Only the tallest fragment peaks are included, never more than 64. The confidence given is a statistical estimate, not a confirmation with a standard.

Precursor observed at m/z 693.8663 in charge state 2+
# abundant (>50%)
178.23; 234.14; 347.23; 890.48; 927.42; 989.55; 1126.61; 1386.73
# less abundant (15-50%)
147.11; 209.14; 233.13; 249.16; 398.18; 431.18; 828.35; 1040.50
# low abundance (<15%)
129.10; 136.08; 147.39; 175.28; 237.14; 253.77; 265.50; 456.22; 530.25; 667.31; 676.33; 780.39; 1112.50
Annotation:
- y1-H2O, 129.10
- immonium Y, 136.08
- y1, 147.11
- internal HV-CO, 209.14
- a2, 233.13
- y2, 234.14
- internal HV, 237.14
- y3, 347.23
- b3, 398.18
- internal VSDE, 431.18
- b7, 828.35
- y8, 890.48
- b8, 927.42
- y9, 989.55
- b9, 1040.50
- y10, 1126.61
- precursor, 1386.73
Peptide matches: {"PYHVSDEVILSK": "99%"}
Molecular formula: C63H99N15O20; Precursor error: -0.7 ppm; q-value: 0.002; Source protein: Uncharacterized protein LOC113499215 (LOC113499215, A0A7E5W5A5); Protein positions: 242-253; Measured neutral mass: 1385.718 Da; Order not shown by the fragments: P1-Y2, S5-E7

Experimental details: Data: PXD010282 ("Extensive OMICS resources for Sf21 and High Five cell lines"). Species in the dataset: Spodoptera frugiperda and Trichoplusia ni. Protease for the digest: trypsin. Fragment m/z values are singly charged equivalents where a charge could be assigned, and as recorded otherwise.